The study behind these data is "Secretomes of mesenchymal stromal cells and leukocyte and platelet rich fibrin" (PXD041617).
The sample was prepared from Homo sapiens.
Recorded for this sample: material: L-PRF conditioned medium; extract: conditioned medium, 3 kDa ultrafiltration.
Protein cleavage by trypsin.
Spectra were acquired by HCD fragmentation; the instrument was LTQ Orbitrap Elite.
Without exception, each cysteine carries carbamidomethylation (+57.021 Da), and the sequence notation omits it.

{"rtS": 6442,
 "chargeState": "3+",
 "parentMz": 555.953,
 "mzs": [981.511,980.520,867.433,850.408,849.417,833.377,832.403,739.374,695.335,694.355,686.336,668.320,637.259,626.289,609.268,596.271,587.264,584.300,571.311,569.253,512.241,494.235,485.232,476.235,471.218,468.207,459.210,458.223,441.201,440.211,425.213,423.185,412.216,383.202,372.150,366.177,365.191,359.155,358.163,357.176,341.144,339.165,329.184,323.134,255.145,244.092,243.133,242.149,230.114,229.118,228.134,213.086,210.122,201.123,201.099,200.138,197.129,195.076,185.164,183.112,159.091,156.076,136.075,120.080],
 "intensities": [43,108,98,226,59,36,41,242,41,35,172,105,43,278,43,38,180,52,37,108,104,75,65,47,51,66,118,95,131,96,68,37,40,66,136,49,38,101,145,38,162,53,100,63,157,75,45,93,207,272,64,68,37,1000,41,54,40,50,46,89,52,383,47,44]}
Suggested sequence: DLETQVIQLNEQVH
Confidence: 0.99
Elemental formula: C71H116N20O26
Intensity explained: 82%
Cleavages seen: 12 of 13
Source protein: Microtubule-associated protein RP/EB family member 2 (MAPRE2, Q15555)
Organism: Homo sapiens
Peptide ends: one end was not made by the enzyme
Order taken from the database: D1-L2
Peak assignments: 201.123 -> a2+, 156.076 -> y1+, 626.289 -> y5+, 229.118 -> b2+, 739.374 -> y6+, 850.408 -> y7-NH3+, 230.114 -> int(TQ), 587.264 -> b5+, 686.336 -> b6+, 341.144 -> int(ETQ-H2O), 255.145 -> y2+, 358.163 -> b3+, 372.150 -> int(NEQ), 441.201 -> b4-H2O+, 459.210 -> b4+, 569.253 -> b5-H2O+, 980.520 -> y8+, 668.320 -> b6-H2O+, 512.241 -> y4+, 359.155 -> int(ETQ), 329.184 -> int(TQV), 867.433 -> y7+, 458.223 -> int(ETQV), 242.149 -> int(IQ), 244.092 -> int(NE), 494.235 -> y4-H2O+, 425.213 -> y7-H2O++, 383.202 -> y3+, 485.232 -> int(QLNE), 228.134 -> int(QV), 849.417 -> y7-H2O+, 200.138 -> int(QV-CO), 339.165 -> int(LNE-H2O), 471.218 -> int(NEQV), 366.177 -> y3-NH3+, 243.133 -> int(LE), 609.268 -> y5-NH3+, 357.176 -> int(LNE), 365.191 -> y3-H2O+